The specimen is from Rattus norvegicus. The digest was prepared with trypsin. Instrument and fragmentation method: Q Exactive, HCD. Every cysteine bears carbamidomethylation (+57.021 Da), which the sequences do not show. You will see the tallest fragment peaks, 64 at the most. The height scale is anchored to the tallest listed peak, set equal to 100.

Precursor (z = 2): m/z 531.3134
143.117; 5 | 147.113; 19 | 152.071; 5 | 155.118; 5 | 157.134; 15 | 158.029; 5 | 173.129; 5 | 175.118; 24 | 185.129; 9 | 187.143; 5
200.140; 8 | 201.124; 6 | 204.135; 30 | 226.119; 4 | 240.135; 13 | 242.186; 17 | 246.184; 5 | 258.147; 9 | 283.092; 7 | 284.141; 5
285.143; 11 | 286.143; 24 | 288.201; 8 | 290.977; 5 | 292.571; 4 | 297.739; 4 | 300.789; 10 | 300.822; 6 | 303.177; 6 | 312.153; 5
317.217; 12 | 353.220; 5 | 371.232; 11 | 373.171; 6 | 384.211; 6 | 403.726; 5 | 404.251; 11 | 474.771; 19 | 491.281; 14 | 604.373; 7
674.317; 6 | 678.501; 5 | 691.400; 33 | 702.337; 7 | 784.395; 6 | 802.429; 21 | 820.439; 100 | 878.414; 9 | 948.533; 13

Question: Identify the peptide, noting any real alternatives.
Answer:
1. IKESLSSIGK, probability 0.99

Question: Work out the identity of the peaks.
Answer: 820.439 y8+, 691.400 y7+, 204.135 y2+, 802.429 y8-H2O+, 147.113 y1+, 474.771 y9++, 242.186 b2+, 491.281 y5+, 948.533 y9+, 240.135 internal KE-H2O, 317.217 y3+, 404.251 y4+, 371.232 b3+, 258.147 internal KE, 604.373 y6+, 201.124 internal SL, 173.129 internal SL-CO, 353.220 b3-H2O+

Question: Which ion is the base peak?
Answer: Peak at m/z 820.439, assigned y8+: the last 8 residues (ESLSSIGK), charge 1+.

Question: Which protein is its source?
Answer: Protein FAM136A (Fam136a, B0BN94), residues 129 to 138.

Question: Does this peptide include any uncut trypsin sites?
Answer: It contains 1, located after K2.

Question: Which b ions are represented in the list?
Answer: b2 and b3.